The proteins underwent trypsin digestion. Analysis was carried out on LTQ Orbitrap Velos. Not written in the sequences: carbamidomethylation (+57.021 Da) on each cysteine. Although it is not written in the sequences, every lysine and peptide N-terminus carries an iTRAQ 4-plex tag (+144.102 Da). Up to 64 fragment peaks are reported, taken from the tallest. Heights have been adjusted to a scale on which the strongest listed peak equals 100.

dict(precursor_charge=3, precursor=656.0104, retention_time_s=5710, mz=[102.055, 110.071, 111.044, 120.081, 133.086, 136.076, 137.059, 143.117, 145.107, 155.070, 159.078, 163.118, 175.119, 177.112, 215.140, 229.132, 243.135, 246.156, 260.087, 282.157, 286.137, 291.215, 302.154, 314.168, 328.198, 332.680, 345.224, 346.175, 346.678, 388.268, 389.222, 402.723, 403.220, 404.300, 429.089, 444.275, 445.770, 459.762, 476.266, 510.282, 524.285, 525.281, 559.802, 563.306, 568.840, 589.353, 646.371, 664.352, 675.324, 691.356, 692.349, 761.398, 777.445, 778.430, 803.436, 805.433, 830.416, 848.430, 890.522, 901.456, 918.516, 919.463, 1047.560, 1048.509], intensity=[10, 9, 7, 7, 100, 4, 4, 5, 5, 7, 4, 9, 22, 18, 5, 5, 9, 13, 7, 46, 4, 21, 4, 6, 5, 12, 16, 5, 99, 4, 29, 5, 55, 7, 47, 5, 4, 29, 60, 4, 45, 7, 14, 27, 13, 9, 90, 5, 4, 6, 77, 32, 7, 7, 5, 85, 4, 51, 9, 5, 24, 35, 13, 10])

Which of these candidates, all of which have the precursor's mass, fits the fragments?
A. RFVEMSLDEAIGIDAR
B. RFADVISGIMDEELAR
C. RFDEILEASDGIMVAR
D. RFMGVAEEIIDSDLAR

Candidate C: RFDEILEASDGIMVAR.

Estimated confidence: 0.99
Peak annotations: 102.055 (imm(E)); 120.081 (imm(F)); 159.078 (internal AS); 175.119 (y1); 215.140 (internal EI-CO); 229.132 (y2-NH3); 243.135 (internal EI); 246.156 (y2); 260.087 (internal SDG); 282.157 (b3++); 286.137 (internal DGI); 302.154 (internal GIM); 328.198 (y3-NH3); 345.224 (y3); 346.678 (b4++); 403.220 (b5++); 459.762 (b6++); 476.266 (y4); 524.285 (b7++); 559.802 (b8++); 563.306 (b3); 589.353 (y5); 646.371 (y6); 664.352 (a4); 675.324 (b4-NH3); 692.349 (b4); 761.398 (y7); 805.433 (b5); 830.416 (y8-H2O); 848.430 (y8); 890.522 (a6); 901.456 (y9-H2O); 918.516 (b6); 919.463 (y9); 1047.560 (b7); 1048.509 (y10)